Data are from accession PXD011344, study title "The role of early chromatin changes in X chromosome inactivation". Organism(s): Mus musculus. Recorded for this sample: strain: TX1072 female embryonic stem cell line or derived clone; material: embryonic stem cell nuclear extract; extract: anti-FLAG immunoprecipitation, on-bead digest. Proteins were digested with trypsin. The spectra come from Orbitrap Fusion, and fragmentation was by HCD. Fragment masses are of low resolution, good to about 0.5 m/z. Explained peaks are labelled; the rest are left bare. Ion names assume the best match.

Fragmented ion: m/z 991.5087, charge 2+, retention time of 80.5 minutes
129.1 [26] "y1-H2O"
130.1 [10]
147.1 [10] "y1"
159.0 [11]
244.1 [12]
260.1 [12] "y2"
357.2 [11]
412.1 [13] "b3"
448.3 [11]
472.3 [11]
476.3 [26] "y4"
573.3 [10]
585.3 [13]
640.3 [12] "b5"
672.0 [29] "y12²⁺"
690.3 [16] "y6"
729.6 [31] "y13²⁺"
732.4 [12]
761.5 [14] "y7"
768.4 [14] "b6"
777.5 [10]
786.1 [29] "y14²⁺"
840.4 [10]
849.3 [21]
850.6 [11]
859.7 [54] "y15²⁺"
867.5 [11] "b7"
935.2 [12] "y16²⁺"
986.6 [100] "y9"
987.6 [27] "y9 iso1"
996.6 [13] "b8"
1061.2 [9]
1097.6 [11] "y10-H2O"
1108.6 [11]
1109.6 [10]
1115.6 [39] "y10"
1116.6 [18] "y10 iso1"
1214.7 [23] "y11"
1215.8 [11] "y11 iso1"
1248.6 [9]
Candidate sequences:
  LC[Trioxidation]FLDKVEPQATISEIK | 0.90
PTMs: trioxidation on C2
Molecular formula: C87H144N20O30S
Monoisotopic mass: 1981.0078 Da
Bond coverage: 13 of 16
Organism: Mus musculus
Observed mass: 1981.003 Da